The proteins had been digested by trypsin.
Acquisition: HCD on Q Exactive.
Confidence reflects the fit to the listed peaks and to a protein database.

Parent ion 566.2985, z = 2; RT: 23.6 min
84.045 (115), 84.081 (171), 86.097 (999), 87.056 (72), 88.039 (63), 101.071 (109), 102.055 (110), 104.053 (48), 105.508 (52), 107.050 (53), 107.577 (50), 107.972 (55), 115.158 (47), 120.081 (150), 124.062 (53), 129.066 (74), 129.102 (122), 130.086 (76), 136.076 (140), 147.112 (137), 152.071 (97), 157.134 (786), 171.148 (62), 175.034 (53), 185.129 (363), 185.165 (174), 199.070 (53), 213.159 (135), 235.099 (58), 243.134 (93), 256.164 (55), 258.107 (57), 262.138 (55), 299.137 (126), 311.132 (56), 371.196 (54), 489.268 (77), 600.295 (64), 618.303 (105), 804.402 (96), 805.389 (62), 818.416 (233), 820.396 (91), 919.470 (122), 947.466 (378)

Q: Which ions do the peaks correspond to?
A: 86.097 L/I immonium | 157.134 a2+ | 947.466 y8+ | 185.129 b2+ | 818.416 y7+ | 84.081 K-NH3 immonium | 147.112 y1+ | 129.102 y1-H2O+ | 84.045 E-H2O immonium | 102.055 E immonium | 101.071 Q immonium | 618.303 y5+ | 243.134 internal LE | 489.268 y4+ | 130.086 y1-NH3+ | 600.295 y5-H2O+ | 88.039 D immonium | 258.107 internal EQ | 262.138 y2+

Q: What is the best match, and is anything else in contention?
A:
1. ALESLEQVDK: very strong, 99%

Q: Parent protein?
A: P-type Cu(+) transporter (HMP0721_0517, E6MES4, Pseudoramibacter alactolyticus), residues 816 to 825.

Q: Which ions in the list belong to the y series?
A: y1, y2, y4, y5, y7 and y8.